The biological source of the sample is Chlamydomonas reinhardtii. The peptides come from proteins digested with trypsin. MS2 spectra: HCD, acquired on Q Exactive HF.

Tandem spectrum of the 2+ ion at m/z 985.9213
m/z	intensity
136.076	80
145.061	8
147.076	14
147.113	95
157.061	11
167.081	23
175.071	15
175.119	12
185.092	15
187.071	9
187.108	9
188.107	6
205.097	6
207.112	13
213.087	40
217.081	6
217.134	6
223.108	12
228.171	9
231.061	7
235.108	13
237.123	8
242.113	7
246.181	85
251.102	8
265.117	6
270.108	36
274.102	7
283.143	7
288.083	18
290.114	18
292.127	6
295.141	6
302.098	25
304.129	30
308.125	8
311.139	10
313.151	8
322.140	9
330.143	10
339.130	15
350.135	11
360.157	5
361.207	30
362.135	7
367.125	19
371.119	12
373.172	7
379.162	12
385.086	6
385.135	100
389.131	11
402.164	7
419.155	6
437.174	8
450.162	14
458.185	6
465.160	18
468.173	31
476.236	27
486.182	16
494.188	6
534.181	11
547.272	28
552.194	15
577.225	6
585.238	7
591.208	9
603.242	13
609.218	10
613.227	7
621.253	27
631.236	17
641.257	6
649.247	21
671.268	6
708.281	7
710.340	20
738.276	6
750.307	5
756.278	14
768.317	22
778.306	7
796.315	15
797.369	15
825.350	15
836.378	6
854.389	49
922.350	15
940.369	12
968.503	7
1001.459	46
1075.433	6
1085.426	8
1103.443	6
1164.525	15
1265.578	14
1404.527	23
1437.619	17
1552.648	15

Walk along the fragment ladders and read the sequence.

The neutral mass calculated from the precursor m/z 985.9213 and charge 2+ is 1969.828 Da.

Take water plus a proton (19.018) as the start and read the y series from the C-terminus:
y1 147.113: +128.095 = K
y2 246.181: +99.068 = V
y3 361.207: +115.026 = D
y4 476.236: +115.029 = D
y5 547.272: +71.036 = A
y6 710.340: +163.068 = Y
y7 797.369: +87.029 = S
y8 854.389: +57.020 = G
y9 1001.459: +147.070 = F
y10 1164.525: +163.066 = Y
y11 1265.578: +101.053 = T
y13 1437.619: +172.041 = a gap that could be D + G
y14 1552.648: +115.029 = a mass that would fit D
From: last y ion; to: whole peptide (MH+); difference: 418.19 = residues not identified by this step

b series, N-terminal end first, starting from the mass of a proton (1.007):
b2 175.071: +174.064 = a mass that would fit S + S
b3 322.140: +147.069 = F

Between the cleavages of b 322.140 and y 1552.648, by the precursor mass: 97.05 = P

Together the steps give [174.064]FP[115.029][172.041]TYFGSYADDVK, with each open stretch written as its mass.

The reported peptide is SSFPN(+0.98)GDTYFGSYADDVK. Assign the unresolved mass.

SS accounts for the 174.064 gap (calc. 174.064).
N(+0.98) accounts for the 115.029 gap (calc. 115.027).
GD accounts for the 172.041 gap (calc. 172.048).
Total: 1969.822 Da calculated, 1969.828 Da from the precursor.

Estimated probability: 98%
Labelled peaks:
- 147.113: y1
- 246.181: y2
- 361.207: y3
- 476.236: y4
- 547.272: y5
- 710.340: y6
- 797.369: y7
- 854.389: y8
- 1001.459: y9
- 1164.525: y10
- 1265.578: y11
- 1437.619: y13
- 1552.648: y14
- 825.350: y15(2+)
- 175.071: b2
- 322.140: b3
- 228.171: y2-18
- 836.378: y8-18
- 768.317: y14-17(2+)
- 157.061: b2-18
- 304.129: b3-18
- 147.076: a2
- 145.061: int. GS
- 185.092: int. PN(+0.98)-28
- 187.071: int. AD
- 205.097: int. FG
- 207.112: int. SF-28
- 213.087: int. PN(+0.98)
- 217.081: int. DT
- 223.108: int. SY-28
- 231.061: int. DD
- 235.108: int. SF
- 237.123: int. TY-28
- 251.102: int. SY
- 265.117: int. TY
- 270.108: int. PN(+0.98)G
- 274.102: int. GDT
- 283.143: int. YF-28
- 288.083: int. N(+0.98)GD
- 290.114: int. GSY-18
- 292.127: int. FGS
- 302.098: int. ADD
- 308.125: int. GSY
- 311.139: int. YF
- 350.135: int. YAD
- 360.157: int. FPN(+0.98)
- 379.162: int. GSYA
- 385.135: int. PN(+0.98)GD
- 389.131: int. N(+0.98)GDT
- 465.160: int. YADD
- 486.182: int. PN(+0.98)GDT
- 649.247: int. PN(+0.98)GDTY
- 136.076: immonium Y